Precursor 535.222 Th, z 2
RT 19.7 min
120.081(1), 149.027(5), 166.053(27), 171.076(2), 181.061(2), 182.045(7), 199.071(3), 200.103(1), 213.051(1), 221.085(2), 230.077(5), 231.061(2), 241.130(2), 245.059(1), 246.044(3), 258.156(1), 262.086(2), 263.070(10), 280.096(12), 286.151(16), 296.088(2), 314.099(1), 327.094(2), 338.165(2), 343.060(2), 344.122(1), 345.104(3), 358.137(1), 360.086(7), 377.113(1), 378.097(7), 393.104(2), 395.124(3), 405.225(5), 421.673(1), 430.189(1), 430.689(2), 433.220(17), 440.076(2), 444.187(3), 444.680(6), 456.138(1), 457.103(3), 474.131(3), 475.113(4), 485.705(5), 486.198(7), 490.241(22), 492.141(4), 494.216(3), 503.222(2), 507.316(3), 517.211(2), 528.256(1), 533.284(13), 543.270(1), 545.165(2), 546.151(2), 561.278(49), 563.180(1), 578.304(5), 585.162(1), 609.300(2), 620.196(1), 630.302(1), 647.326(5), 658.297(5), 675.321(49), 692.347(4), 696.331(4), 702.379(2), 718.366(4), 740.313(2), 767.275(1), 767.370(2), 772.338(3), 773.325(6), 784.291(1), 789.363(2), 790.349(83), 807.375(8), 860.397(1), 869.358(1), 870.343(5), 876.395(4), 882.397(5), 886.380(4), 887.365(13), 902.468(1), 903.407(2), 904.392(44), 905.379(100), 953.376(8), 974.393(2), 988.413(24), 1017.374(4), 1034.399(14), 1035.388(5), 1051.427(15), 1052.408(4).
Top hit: REFGANDNM(ox) [almost certain, 99%]
Formula: C42H64N14O17S; Calculated mass: 1068.4295 Da; Cleavages seen: 7 of 8; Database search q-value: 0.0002; Taxon: Homo sapiens; Observed mass: 1068.429 Da; Residues whose order the peaks leave open: R1-E2
Interpreted peaks: [(166.053, "y1"), (280.096, "y2"), (395.124, "y3"), (784.291, "y7"), (286.151, "b2"), (433.220, "b3"), (490.241, "b4"), (561.278, "b5"), (675.321, "b6"), (338.165, "b6++"), (790.349, "b7"), (904.392, "b8"), (262.086, "y2-H2O"), (263.070, "y2-NH3"), (377.113, "y3-H2O"), (378.097, "y3-NH3"), (492.141, "y4-NH3"), (563.180, "y5-NH3"), (620.196, "y6-NH3"), (543.270, "b5-H2O"), (658.297, "b6-NH3"), (772.338, "b7-H2O"), (773.325, "b7-NH3"), (886.380, "b8-H2O"), (887.365, "b8-NH3"), (444.187, "b8-NH3++"), (258.156, "a2"), (405.225, "a3"), (533.284, "a5"), (647.326, "a6"), (876.395, "a8"), (503.222, "parent-CH4SO++"), (230.077, "ND internal"), (344.122, "NDN internal"), (358.137, "GAND internal"), (120.081, "immonium F")]

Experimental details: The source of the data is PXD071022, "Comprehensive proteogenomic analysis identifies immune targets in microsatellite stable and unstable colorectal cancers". Sample species: Homo sapiens. The sample: material: primary tumor tissue (colon); clinical group: colorectal adenocarcinoma; extract: HLA class I peptides (W6/32 immunoprecipitation). A protease was not used on the sample before the peptides were measured. Recorded on Orbitrap Ascend.